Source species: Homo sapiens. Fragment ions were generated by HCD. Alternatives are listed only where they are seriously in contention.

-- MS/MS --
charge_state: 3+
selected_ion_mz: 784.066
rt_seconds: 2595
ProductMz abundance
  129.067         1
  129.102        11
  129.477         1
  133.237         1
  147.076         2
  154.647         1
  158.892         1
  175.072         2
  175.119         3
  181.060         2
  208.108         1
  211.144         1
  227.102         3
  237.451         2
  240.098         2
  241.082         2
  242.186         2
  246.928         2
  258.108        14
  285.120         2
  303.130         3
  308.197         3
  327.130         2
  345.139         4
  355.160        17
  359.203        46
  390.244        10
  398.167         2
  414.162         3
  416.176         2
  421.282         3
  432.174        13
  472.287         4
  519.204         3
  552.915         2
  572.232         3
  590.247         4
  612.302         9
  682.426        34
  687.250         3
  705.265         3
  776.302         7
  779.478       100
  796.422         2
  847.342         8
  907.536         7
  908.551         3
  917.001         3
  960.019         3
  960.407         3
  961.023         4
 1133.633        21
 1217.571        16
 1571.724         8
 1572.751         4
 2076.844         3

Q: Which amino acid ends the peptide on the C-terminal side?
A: Residue: arginine (R).

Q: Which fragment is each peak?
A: 175.119 is y1 +R | 359.203 is y3 +PS | 472.287 is y4 +I | 682.426 is y6 +PL | 779.478 is y7 +P | 390.244 is y7²⁺ | 907.536 is y8 +Q | 1133.633 is y10 +PE | 960.019 is y18²⁺ | 175.072 is b2 +SS | 303.130 is b3 +Q | 432.174 is b4 +E | 519.204 is b5 +S | 590.247 is b6 +A | 705.265 is b7 +D | 776.302 is b8 +A | 847.342 is b9 +A | 1217.571 is b12 +LKE | 1571.724 is b15 +PEQ | 285.120 is b3-H2O | 414.162 is b4-H2O | 572.232 is b6-H2O | 687.250 is b7-H2O | 147.076 is a2 | 211.144 is internal-PL | 227.102 is internal-EP | 240.098 is internal-QE-H2O | 242.186 is internal-LK | 258.108 is internal-QE | 308.197 is internal-PPL | 327.130 is internal-SQE-H2O | 345.139 is internal-SQE | 355.160 is internal-PEQ | 416.176 is internal-QESA | 421.282 is internal-PPLI

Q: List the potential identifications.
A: SSQESADAALKEPEQPPLIPSR
Probability correct: 0.99

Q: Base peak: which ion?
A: The peak at m/z 779.478 is y7: the last 7 residues (PPLIPSR), charge 1+.

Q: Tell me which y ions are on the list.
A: y1, y3, y4, y6, y7, y8, y10 and y18.

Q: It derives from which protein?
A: Beta-taxilin (TXLNB, Q8N3L3), residues 529 to 550.

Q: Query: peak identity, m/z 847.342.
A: Ion b9 is the peak at m/z 847.342: the first 9 residues (SSQESADAA), charge 1+.